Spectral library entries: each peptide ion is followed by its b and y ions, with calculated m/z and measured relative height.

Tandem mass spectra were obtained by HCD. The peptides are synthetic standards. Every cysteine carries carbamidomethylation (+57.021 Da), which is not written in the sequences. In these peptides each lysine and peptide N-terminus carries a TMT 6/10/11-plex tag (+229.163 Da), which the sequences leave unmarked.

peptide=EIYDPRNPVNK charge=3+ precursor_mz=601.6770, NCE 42
343.724  20 y4 2+
359.213  470 b1
376.276  110 y1
472.297  230 b2
478.796  30 y6 2+
490.319  180 y2
527.322  999 y7 2+
589.387  50 y3
635.360  100 b3
686.440  200 y4
750.387  549 b4
800.483  70 y5

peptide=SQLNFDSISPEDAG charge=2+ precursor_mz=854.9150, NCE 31
147.076  30 y2
262.103  60 y3
317.202  90 b1
391.146  50 y4
445.261  130 b2
488.199  999 y5
558.345  180 b3
575.231  420 y6
672.388  400 b4
819.456  230 b5
934.483  589 b6
1021.515  789 b7
1134.599  719 b8
1221.631  939 b9
1447.727  50 b11

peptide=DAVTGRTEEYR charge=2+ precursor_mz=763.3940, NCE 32
175.119  210 y1
338.182  609 y2
345.197  120 b1
416.234  50 b2
467.225  110 y3
515.303  50 b3
530.285  20 b8 2+
591.299  999 y10 2+
594.807  40 b9 2+
596.267  20 y4
616.350  50 b4
673.372  20 b5
676.338  90 b10 2+
697.315  60 y5
829.473  30 b6
910.438  20 y7
1011.485  30 y8
1059.563  130 b8
1110.554  20 y9
1181.591  90 y10
1188.606  440 b9
1351.669  140 b10

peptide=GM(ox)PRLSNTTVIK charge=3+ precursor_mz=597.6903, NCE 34
287.192  75 b1
344.194  75 b4 2+
376.276  849 y1
434.227  125 b2
489.360  999 y2
501.274  75 b7 2+
551.797  100 b8 2+
588.428  575 y3
602.321  225 b9 2+
651.856  175 b10 2+
679.422  475 y10 2+
689.476  375 y4
708.398  175 b11 2+
790.524  125 y5
904.567  50 y6
991.599  75 y7
1104.683  50 y8

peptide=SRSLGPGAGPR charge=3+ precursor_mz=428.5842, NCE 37
136.589  10 y2 2+
175.119  460 y1
237.155  390 b2 2+
272.172  140 y2
277.656  539 y6 2+
280.671  190 b3 2+
306.167  40 y7 2+
317.202  50 b1
329.193  240 y3
337.213  40 b4 2+
365.724  170 b5 2+
400.230  250 y4
414.250  70 b6 2+
442.761  529 b7 2+
457.252  949 y5
473.303  20 b2
478.280  390 b8 2+
484.275  40 y10 2+
506.790  999 b9 2+
554.305  709 y6
611.326  709 y7
724.410  170 y8
730.441  50 b5
811.442  230 y9
884.515  40 b7
1012.574  40 b9

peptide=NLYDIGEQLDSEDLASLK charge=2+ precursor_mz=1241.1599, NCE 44
344.213  969 b1
376.276  370 y1
457.297  410 b2
489.360  130 y2
576.392  190 y3
620.361  180 b3
647.429  100 y4
735.387  999 b4
760.513  100 y5
848.472  110 b5
875.540  30 y6
905.493  110 b6
1034.536  90 b7
1091.615  30 y8
1162.594  50 b8
1206.641  20 y9
1390.705  20 b10

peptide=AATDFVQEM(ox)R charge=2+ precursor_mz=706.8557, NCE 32
175.119  307 y1
301.207  307 b1
322.154  230 y2
372.244  154 b2
473.292  77 b3
588.319  999 b4
735.387  461 b5
825.392  230 y6
834.456  461 b6
962.514  307 b7
1091.557  461 b8

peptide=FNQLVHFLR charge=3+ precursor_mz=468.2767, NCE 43
175.119  889 y1
286.669  529 y4 2+
288.203  310 y2
336.203  30 y5 2+
377.239  899 b1
435.271  669 y3
491.282  999 b2
572.330  619 y4
619.340  879 b3
671.399  250 y5
732.424  160 b4
784.483  40 y6
831.493  30 b5

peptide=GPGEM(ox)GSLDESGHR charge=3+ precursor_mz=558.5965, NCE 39
156.593  20 y2 2+
175.119  240 y1
228.619  30 y4 2+
287.192  120 b1
293.141  10 y5 2+
312.178  50 y2
369.199  120 y3
384.244  20 b2
407.196  50 y7 2+
441.266  410 b3
450.712  10 y8 2+
456.231  380 y4
570.308  999 b4
585.274  420 y5
700.301  739 y6
717.344  100 b5
774.365  90 b6
813.385  320 y7
861.397  100 b7
900.417  90 y8
957.438  170 y9

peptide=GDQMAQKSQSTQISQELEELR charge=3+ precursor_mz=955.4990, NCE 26
175.119  370 y1
287.192  60 b1
288.203  999 y2
402.219  939 b2
417.246  340 y3
530.277  130 b3
546.288  100 y4
609.339  539 b7 2+
652.855  330 b8 2+
659.372  290 y5
661.318  100 b4
716.885  559 b9 2+
732.355  110 b5
760.401  340 b10 2+
788.415  100 y6
810.924  270 b11 2+
860.413  90 b6
874.954  609 b12 2+
916.473  90 y7
931.496  909 b13 2+
975.012  140 b14 2+
1003.042  110 y15 2+
1003.505  440 y8
1039.041  90 b15 2+
1067.071  70 y16 2+
1102.590  60 y17 2+
1103.562  240 b16 2+
1116.589  80 y9
1160.104  100 b17 2+
1168.110  40 y18 2+
1224.626  140 b18 2+
1232.139  270 y19 2+
1244.648  60 y10
1289.147  220 b19 2+
1289.653  170 y20 2+
1345.696  110 y11
1432.728  30 y12

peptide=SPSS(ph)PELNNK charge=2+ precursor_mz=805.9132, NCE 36
317.202  999 b1
376.276  569 y1
414.255  30 b2
472.274  40 y6 2+
490.319  280 y2
501.287  150 b3
604.362  410 y3
717.446  300 y4
846.488  80 y5
943.541  500 y6

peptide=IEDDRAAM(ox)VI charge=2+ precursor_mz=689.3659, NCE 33
343.254  250 b1
429.730  125 b5 2+
472.297  125 b2
574.284  125 b8 2+
587.324  999 b3
623.819  125 b9 2+
676.381  125 y6
702.351  375 b4
791.408  375 y7